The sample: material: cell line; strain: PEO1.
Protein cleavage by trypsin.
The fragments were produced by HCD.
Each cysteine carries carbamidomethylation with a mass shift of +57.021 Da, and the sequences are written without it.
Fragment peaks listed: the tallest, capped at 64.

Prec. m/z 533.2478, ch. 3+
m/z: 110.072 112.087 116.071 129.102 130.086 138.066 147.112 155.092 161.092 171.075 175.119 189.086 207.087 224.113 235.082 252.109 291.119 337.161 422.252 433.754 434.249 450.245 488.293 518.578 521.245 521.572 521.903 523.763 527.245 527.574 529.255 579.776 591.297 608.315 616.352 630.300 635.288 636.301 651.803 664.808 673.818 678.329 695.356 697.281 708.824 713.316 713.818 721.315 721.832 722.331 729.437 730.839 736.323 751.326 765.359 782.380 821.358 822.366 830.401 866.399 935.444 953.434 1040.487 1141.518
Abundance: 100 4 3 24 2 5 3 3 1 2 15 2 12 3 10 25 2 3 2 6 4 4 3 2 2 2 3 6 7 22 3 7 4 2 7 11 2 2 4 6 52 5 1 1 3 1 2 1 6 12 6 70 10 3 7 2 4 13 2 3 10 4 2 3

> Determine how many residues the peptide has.
A total of 15 residues.

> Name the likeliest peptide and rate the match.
{"HNSTTSSTSSGGYRR": 0.99}

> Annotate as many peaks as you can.
110.072 is imm(H), 112.087 is imm(R-NH3), 161.092 is internal ST-CO, 171.075 is internal ST-H2O, 175.119 is y(1), 189.086 is internal ST, 224.113 is a(2), 235.082 is b(2)-NH3, 252.109 is b(2), 527.245 is parent-H2O^3, 527.574 is parent-NH3^3, 529.255 is y(10)^2, 579.776 is y(11)^2, 591.297 is y(5)-NH3, 630.300 is y(12)^2, 664.808 is y(13)-H2O^2, 673.818 is y(13)^2, 678.329 is y(6)-NH3, 695.356 is y(6), 697.281 is b(7)-H2O, 721.832 is y(14)-H2O^2, 722.331 is y(14)-NH3^2, 730.839 is y(14)^2, 765.359 is y(7)-NH3, 782.380 is y(7), 866.399 is y(8)-NH3, 953.434 is y(9)-NH3, 1141.518 is y(11)-NH3

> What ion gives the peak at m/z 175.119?
Ion y(1) is the peak at m/z 175.119: the last residue (R), charge 1+.

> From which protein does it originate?
Abl interactor 1 (ABI1, Q8IZP0), residues 321 to 335.

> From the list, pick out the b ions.
b2.

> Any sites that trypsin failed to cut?
1 altogether: after R14.